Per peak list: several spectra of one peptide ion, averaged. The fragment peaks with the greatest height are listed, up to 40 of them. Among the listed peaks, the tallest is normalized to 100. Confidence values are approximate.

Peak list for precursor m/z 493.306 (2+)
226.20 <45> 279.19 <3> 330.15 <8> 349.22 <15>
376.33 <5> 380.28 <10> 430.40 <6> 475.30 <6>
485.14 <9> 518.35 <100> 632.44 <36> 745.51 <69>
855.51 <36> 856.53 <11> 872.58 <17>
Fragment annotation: 518.35 [y5] | 872.58 [y8] | 330.15 [y3-18] | 430.40 [y4-17] | 855.51 [y8-17] | 485.14 [prec-17^2] | 856.53 [y8-17 isotope]
Top candidate: LQIIAVSNK (90%)
Modified residues: none
Monoisotopic mass: 984.5968 Da
Matched intensity: 50%
Backbone bonds with an ion: 2 of 8
Source protein: Probable zinc protease PqqL (pqqL, P31828)
Position in protein: 544-552
Species: Escherichia coli

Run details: The sample was sourced from Escherichia coli. Which fragmentation method? HCD. Expect fragment mass errors of up to 0.5 m/z.